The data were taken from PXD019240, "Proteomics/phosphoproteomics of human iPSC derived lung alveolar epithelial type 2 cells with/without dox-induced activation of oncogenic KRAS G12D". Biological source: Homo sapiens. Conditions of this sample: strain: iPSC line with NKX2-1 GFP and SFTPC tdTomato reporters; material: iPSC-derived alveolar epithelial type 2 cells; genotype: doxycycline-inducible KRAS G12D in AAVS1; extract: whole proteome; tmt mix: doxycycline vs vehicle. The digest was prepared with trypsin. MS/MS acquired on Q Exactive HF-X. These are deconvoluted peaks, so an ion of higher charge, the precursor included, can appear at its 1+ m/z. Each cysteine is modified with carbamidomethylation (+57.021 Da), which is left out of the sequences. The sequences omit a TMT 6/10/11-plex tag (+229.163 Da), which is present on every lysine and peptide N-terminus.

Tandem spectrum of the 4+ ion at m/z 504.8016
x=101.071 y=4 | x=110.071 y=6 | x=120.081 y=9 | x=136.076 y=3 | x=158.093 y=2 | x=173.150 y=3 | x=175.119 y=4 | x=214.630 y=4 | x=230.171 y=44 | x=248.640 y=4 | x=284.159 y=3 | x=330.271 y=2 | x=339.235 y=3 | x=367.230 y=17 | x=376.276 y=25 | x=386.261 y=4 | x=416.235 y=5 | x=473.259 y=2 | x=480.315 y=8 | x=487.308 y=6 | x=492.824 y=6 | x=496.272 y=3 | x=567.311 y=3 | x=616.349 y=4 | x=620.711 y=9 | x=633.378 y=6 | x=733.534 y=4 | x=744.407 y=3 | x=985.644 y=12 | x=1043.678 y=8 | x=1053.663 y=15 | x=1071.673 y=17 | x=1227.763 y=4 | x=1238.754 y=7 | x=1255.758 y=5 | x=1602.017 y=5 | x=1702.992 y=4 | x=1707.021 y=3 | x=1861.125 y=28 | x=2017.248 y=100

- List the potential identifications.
  HLFKSPSQQEK
Reliability: high, 99%

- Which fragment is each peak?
  - 101.071: imm Q
- 110.071: imm H
- 120.081: imm F
- 230.171: whole tag
- 339.235: a1
- 367.230: b1
- 376.276: y1
- 473.259: y6(2+)
- 480.315: b2
- 487.308: y2-H2O
- 492.824: b4(2+)
- 616.349: y3-NH3
- 633.378: y3
- 744.407: y4-NH3
- 1043.678: a5
- 1053.663: b5-H2O
- 1071.673: b5
- 1227.763: a7
- 1255.758: b7

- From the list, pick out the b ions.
  b1, b2, b4, b5 and b7.

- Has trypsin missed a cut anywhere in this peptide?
  1; cleavage was missed after K4.

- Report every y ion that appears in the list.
  y1, y3 and y6.